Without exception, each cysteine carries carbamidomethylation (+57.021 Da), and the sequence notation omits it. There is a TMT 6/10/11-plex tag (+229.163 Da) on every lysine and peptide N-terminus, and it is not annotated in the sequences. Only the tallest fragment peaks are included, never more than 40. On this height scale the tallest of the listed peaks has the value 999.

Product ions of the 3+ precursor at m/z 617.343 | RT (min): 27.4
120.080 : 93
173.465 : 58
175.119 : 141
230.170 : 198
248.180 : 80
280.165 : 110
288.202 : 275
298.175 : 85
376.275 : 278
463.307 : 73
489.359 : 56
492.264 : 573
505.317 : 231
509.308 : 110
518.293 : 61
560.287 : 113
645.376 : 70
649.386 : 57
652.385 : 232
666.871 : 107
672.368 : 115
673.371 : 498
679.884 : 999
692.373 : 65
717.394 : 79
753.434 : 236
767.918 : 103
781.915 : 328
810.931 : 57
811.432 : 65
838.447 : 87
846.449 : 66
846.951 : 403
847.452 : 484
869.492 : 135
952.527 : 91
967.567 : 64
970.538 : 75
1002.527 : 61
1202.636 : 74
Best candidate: FDPAKWETELR
Match confidence: near certain
Alternatives: nothing close
PTMs: only the fixed ones | Molecular formula: C80[13C]8H134N18[15N]2O23 | Calculated mass: 1849.0140 Da | Cleavages seen: 6 of 10 | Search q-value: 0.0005 | Protein: Hydrolase-like protein (CTHT_0049390, G0SB94) | Location: 362-372 | Measured neutral mass: 1849.007 Da
Peaks accounted for:
F immonium	120.080
y1	175.119
intact tag	230.170
y2	288.202
b2	492.264
b5^2+	509.308
y4	518.293
b7^2+	666.871
y9^2+	679.884
b8^2+	717.394
b9^2+	781.915

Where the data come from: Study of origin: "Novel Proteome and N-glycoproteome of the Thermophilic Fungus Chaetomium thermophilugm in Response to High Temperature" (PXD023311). The sample under study is from Thermochaetoides thermophila. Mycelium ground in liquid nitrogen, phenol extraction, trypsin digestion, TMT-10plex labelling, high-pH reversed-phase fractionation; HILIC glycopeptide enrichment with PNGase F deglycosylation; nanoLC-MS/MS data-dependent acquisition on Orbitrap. Experimental condition: strain: CGMCC 3.17990; material: mycelium; medium: CCM medium; time: 3 days growth; temperature: 30, 50 and 55 °C mixed in one TMT set; fraction: 5. The peptides come from proteins digested with trypsin. These are HCD spectra acquired on Q Exactive Plus.